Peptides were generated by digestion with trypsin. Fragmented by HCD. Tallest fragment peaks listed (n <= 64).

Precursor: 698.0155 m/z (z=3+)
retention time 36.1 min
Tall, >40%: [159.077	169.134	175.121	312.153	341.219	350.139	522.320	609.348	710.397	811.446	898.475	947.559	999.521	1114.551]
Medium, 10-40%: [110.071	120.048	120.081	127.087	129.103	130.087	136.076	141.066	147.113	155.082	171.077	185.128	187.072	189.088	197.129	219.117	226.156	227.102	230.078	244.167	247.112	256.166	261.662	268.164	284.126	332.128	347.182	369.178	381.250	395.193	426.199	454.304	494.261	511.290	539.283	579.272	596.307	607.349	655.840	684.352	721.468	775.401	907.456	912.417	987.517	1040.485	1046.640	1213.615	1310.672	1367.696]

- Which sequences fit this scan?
  GEPVDNLGPVDTSTTSPIHR, 0.99

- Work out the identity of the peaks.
  - 175.121: y(1)
- 522.320: y(4)
- 261.662: y(4)(2+)
- 609.348: y(5)
- 710.397: y(6)
- 811.446: y(7)
- 898.475: y(8)
- 999.521: y(9)
- 1114.551: y(10)
- 1213.615: y(11)
- 1310.672: y(12)
- 655.840: y(12)(2+)
- 1367.696: y(13)
- 684.352: y(13)(2+)
- 187.072: b(2)
- 284.126: b(3)
- 159.077: a(2)
- 268.164: int LGP
- 369.178: int GPVD
- 426.199: int PVDN
- 539.283: int PVDNL
- 596.307: int PVDNLG
- 110.071: Imm-H

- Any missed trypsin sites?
  The peptide contains none.

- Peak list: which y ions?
  y1, y4, y5, y6, y7, y8, y9, y10, y11, y12 and y13.